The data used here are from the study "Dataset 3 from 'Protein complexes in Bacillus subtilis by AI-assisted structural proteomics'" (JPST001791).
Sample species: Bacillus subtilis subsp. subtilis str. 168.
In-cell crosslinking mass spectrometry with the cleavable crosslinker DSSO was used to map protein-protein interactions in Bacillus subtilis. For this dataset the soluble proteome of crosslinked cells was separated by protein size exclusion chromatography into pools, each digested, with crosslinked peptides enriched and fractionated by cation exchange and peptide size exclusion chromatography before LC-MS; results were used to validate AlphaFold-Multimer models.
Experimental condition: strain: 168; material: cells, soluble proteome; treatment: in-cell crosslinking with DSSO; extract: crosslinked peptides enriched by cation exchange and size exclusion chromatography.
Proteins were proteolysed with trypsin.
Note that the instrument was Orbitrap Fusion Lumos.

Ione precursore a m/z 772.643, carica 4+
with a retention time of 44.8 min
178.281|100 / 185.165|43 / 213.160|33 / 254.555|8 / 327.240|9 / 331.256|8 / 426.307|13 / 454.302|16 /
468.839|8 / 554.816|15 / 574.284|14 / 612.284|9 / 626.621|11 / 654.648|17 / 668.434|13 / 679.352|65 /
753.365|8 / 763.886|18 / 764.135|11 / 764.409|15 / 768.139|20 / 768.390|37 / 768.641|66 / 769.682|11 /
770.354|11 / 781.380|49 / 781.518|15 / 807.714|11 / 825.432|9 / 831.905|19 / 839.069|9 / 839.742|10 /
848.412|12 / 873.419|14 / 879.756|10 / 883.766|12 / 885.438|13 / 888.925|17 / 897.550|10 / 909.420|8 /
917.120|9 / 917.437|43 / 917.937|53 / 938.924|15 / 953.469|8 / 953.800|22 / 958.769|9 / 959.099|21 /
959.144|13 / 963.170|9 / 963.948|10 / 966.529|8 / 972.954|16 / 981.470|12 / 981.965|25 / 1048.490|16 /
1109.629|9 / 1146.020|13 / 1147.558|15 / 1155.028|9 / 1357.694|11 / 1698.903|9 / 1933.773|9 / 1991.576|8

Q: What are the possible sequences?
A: VLAGLTLLDTEQGNTGM[Oxidation]PIVAEHVDGHQR [0.99]

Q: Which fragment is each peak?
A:
- a2+, 185.165
- b2+, 213.160
- a5+, 426.307
- b5+, 454.302
- y10++, 574.284
- y5+, 612.284
- y18+++, 654.648
- b7+, 668.434
- y12++, 679.352
- parent-H2O++++, 768.139
- parent-NH3++++, 768.390
- parent-NH3++++ iso1, 768.641
- y21+++, 769.682
- y14++, 781.380
- b8+, 781.518
- y15++, 831.905
- y7+, 848.412
- y17-CH4SO++, 885.438
- y16++, 888.925
- y17++, 917.437
- y17++ iso1, 917.937
- y27+++, 959.144
- y18-NH3++, 972.954
- y18++, 981.470
- y18++ iso1, 981.965
- y9+, 1048.490
- y10+, 1147.558
- y12+, 1357.694

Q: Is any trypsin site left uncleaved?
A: Missed cleavages: none.

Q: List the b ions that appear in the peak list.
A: b2, b5, b7 and b8.